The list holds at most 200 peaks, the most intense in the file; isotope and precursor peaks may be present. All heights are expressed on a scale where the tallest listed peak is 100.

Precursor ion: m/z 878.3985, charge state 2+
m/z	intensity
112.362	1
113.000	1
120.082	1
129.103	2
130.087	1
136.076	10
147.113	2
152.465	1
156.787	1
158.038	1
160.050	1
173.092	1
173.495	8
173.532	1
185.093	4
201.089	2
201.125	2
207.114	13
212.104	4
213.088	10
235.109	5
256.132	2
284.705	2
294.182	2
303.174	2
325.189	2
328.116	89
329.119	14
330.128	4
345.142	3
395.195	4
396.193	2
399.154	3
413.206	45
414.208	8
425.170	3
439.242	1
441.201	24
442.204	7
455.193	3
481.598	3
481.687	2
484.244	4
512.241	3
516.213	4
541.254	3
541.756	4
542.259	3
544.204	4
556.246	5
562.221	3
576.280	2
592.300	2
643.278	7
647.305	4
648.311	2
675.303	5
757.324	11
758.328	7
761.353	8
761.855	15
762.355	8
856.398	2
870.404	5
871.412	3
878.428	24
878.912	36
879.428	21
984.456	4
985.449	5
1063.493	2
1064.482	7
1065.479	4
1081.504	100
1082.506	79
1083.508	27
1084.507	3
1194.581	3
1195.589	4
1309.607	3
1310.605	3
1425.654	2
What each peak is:
y1	147.113
y2	294.182
y3	455.193
y4	556.246
y5	643.278
y6	757.324
y7	870.404
y8	984.456
y9	1081.504
y9^2	541.254
y10	1194.581
y11	1309.607
y13^2	761.353
b2	235.109
b5	562.221
b6	675.303
y1-H2O	129.103
y1-NH3	130.087
y9-H2O	1063.493
y9-NH3	1064.482
b5-H2O	544.204
a2	207.114
a6	647.305
PD-CO internal	185.093
PN internal	212.104
PD internal	213.088
IPN internal	325.189
PDD internal	328.116
APDD internal	399.154
PDDI internal	441.201
imm F	120.082
imm Y	136.076
PDD internal 13C	329.119
PDDI internal 13C	442.204
a6 13C	648.311
y6 13C	758.328
y7 13C	871.412
y9-NH3 13C	1065.479
y9 13C	1082.506
y9 13C2	1083.508
y9 13C3	1084.507
y10 13C	1195.589
y11 13C	1310.605
Potential peptides:
1. YAPDDIPNINSTC(+58.01)FK, 0.99
Monoisotopic mass: 1754.7822 Da
Mass error: +0.2 ppm
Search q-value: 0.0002
Source protein: Afadin (AFDN, P55196)
Location: 858-872

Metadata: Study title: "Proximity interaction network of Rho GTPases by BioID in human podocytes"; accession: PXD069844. organism=Homo sapiens. Conditions of this sample: material: immortalized podocytes, streptavidin pulldown; treatment: BioID bait Rac1; genotype: nucleotide-free mutant. Proteins were cut into peptides with trypsin. Measurements were performed with Orbitrap Fusion as the instrument.